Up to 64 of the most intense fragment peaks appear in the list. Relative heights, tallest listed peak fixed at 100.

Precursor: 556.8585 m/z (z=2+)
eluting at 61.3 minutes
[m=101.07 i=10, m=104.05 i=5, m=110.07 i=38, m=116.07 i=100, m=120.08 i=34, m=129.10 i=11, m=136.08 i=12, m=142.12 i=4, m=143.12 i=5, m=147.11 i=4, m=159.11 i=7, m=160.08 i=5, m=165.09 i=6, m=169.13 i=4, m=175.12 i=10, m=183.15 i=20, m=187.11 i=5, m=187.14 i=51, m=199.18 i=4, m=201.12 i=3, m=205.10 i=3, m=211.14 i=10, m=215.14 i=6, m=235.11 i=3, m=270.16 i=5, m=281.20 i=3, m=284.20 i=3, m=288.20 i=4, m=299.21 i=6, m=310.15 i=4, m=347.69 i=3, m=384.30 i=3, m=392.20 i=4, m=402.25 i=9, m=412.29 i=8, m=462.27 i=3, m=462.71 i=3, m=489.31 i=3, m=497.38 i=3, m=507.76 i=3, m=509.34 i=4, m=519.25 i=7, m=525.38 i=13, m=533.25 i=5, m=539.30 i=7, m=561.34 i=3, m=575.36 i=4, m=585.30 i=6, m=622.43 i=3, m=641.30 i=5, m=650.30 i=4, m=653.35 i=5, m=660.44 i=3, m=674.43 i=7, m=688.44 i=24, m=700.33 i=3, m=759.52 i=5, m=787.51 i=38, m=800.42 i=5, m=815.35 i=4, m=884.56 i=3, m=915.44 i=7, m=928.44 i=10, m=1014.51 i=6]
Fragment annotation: y1 +P at 116.07 | b3 +KAV at 299.21 | b4 +I at 412.29 | b5 +I at 525.38 | b6 +Y at 688.44 | b7 +V at 787.51 | b8 +P at 884.56 | y2-H2O at 211.14 | b3-H2O at 281.20 | a4 at 384.30 | a5 at 497.38 | a6 at 660.44 | a7 at 759.52 | int. AVI at 284.20 | int. VIIY at 489.31 | imm. Y at 136.08
Leading candidate: KAVIIYVPIP
P(correct): 99%
Modifications: none; Chemical formula: C56H93N11O12; Precursor error: +1.7 ppm; Matched intensity: 39%; Cleavage: one end was not made by the enzyme; Order taken from the database: K1-V3

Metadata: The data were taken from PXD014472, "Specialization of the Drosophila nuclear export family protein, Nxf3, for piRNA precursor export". Sample: Drosophila melanogaster. Ovaries from about 100 w1118 flies lysed in RIPA buffer, Nxf3 immunoprecipitated with an antibody on protein A/G magnetic beads, trypsin-digested on beads, analysed on a Q Exactive HF and searched with SequestHT in Proteome Discoverer 2.2. Proteolytic enzyme: trypsin. Instrument: Q Exactive HF, HCD.